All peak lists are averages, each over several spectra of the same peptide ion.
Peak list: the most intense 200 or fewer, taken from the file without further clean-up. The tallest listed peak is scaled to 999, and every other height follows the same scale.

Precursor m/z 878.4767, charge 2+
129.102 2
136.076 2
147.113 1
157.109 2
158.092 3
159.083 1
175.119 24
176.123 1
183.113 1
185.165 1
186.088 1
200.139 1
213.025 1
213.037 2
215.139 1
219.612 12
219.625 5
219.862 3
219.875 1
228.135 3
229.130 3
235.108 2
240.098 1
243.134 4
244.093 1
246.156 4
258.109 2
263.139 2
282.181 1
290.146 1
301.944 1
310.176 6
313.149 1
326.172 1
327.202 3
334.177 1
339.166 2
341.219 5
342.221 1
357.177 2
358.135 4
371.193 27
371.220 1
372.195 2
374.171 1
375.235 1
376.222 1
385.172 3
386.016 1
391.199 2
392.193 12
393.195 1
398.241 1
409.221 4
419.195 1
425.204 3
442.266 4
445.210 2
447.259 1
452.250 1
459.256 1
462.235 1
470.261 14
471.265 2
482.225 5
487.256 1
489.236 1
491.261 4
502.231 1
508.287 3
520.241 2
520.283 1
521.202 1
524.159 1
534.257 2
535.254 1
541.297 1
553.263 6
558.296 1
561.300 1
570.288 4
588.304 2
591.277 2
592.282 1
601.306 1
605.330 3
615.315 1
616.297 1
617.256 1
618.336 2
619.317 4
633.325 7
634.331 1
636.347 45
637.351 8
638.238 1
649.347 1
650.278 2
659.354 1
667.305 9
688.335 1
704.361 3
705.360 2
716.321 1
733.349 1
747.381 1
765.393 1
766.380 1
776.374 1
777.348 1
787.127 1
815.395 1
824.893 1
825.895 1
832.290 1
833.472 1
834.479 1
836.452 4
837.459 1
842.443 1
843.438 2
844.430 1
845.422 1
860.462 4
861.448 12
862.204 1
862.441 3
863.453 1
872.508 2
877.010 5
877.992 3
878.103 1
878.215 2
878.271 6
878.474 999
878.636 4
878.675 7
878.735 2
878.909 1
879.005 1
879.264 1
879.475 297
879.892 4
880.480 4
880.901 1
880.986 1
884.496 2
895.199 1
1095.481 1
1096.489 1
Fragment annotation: 129.102 -> y1-H2O | 147.113 -> y1 | 183.113 -> b2-NH3 | 200.139 -> b2 | 282.181 -> b3-NH3 | 375.235 -> y3 | 561.300 -> b5 | 601.306 -> b6-NH3 | 618.336 -> b6 | 860.462 -> b8-H2O | 861.448 -> b8-NH3 | 862.441 -> b8-NH3+i | 863.453 -> b8-NH3+2i | 878.474 -> precursor^2
Best match: KAVFDGLFTRVM[Oxidation]LDK
Certainty: 60%
Other possibilities: EVQLRWVGPQMTRR (10%); anything else (30%)

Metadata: Organism of origin: Escherichia coli. Ion dissociation was performed by HCD.